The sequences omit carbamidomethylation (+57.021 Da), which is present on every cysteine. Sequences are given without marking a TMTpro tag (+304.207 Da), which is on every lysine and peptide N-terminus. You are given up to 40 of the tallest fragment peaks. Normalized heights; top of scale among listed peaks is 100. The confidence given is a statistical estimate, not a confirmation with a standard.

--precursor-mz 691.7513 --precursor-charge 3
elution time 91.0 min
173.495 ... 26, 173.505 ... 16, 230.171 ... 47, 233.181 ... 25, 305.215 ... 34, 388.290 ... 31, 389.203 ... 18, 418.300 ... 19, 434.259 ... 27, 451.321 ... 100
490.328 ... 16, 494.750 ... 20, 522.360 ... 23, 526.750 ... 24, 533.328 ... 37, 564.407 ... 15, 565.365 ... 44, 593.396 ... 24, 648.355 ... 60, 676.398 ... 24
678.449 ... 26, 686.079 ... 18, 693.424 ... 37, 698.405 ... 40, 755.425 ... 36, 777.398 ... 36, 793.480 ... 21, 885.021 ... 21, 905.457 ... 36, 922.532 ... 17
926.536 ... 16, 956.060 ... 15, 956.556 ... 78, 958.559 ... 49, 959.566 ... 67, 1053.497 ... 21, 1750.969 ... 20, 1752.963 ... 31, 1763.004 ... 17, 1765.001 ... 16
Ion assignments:
| m/z | ion |
|---|---|
| 451.321 | y1 |
| 698.405 | y9^2 |
| 418.300 | b1 |
| 565.365 | b2 |
| 678.449 | b3 |
| 686.079 | prec-NH3^3 |
| 305.215 | whole tag |
Top candidate: IFISAPYWLINK
Probability: 60%
Also possible: LKETAENNLK as its M+1 isotope [10%]
More than one sequence is compatible with the scan.
Measured neutral mass: 2072.232 Da
Likely also present: EVDEQM[Oxidation]LNVQNK, 3+, precursor 691.04. Ions: b2 533.328, b3 648.355, y3 693.424, b4 777.398, b5 905.457

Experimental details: Taxon: Mus musculus. Proteins were cut into peptides with trypsin. Fragment spectra were generated by HCD and measured on Orbitrap Fusion.